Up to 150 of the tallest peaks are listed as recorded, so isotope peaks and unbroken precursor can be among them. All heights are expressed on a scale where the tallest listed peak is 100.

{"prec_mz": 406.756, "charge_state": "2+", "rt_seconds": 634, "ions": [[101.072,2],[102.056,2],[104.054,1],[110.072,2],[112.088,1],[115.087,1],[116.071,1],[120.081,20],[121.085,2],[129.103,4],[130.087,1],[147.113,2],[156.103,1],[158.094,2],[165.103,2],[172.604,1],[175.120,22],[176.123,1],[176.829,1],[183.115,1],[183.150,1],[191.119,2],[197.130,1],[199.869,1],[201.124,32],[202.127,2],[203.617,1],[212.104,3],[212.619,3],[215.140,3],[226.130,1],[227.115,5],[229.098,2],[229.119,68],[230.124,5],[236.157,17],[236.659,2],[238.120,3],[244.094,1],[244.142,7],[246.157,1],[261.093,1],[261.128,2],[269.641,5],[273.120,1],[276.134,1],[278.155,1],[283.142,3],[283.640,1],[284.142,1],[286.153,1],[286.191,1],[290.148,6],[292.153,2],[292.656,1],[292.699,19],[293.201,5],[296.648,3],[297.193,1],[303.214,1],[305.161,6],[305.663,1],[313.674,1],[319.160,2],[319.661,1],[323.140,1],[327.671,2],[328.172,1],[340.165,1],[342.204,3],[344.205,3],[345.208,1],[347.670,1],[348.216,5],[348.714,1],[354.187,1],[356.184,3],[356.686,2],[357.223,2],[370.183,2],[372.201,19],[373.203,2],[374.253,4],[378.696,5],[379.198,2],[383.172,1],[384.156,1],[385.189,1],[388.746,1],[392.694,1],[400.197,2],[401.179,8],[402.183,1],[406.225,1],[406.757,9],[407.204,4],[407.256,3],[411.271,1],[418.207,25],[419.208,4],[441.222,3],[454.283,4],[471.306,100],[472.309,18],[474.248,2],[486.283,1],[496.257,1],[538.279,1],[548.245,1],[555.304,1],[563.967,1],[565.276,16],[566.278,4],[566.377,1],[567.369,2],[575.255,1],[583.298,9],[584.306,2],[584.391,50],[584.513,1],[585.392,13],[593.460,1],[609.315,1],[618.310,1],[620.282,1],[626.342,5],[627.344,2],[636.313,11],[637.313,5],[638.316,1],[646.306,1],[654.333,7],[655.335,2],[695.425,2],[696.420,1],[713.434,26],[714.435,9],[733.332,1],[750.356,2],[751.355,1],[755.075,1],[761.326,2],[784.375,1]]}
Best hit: VELPAKR, probability 0.99
PTMs: none | Chemical formula: C36H65N11O10 | Calculated mass: 811.4916 Da | Backbone bonds with an ion: 6 of 6 | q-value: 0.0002 | Residues the ladder does not order: none
Marked peaks: 102.06 E immonium | 112.09 R-NH3 immonium | 158.09 y1-NH3 | 175.12 y1 | 176.12 y1 isotope | 201.12 a2 | 202.13 a2 isotope | 229.12 b2 | 230.12 b2 isotope | 236.16 y4^2 | 236.66 y4^2 isotope | 286.19 y2-NH3 | 292.70 y5^2 | 293.20 y5^2 isotope | 297.19 PAK internal | 303.21 y2 | 342.20 b3 | 348.22 y6-H2O^2 | 348.71 y6-H2O^2 isotope | 357.22 y6^2 | 374.25 y3 | 406.76 precursor^2 | 407.26 precursor^2 isotope | 454.28 y4-NH3 | 471.31 y4 | 472.31 y4 isotope | 567.37 y5-NH3 | 584.39 y5 | 585.39 y5 isotope | 695.43 y6-H2O | 713.43 y6 | 714.44 y6 isotope
Another precursor seems to contribute: SRQPNAFQDR (3+, m/z 406.87): 244.14 b2 | 290.15 y2 | 372.20 b3 | 418.21 y3 | 565.28 y4 | 583.30 b5 | 636.31 y5 | 654.33 b6 | 750.36 y6

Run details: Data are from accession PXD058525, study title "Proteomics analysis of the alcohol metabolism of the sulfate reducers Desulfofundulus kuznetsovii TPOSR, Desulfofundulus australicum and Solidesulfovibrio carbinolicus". Recorded for this sample: material: cells; genotype: wild type; treatment: electron donor: methanol; dose: 20 mM; medium: sulfate basal medium with cobalt and vitamin B12; time: mid-exponential phase. enzyme=trypsin. Fragmentation by HCD; spectra measured on Orbitrap Exploris 480.